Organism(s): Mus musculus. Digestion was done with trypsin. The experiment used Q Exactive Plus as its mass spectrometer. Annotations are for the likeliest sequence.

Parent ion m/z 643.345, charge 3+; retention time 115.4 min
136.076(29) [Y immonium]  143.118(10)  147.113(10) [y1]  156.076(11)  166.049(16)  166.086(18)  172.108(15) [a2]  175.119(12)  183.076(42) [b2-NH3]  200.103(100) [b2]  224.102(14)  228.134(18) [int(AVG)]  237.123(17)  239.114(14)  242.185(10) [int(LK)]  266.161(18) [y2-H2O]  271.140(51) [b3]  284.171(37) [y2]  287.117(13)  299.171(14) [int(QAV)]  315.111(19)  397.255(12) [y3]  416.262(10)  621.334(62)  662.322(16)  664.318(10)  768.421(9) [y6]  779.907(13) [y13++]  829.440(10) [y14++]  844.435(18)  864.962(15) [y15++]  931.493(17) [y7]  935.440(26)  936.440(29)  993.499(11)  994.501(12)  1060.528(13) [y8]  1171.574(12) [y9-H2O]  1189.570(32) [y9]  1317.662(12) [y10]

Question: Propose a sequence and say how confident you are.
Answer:
* AQAVGALKEEYEELLHK, probability 99%

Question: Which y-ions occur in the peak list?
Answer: y1, y2, y3, y6, y7, y8, y9, y10, y13, y14 and y15.

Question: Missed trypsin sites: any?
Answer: Yes, 1: after K8.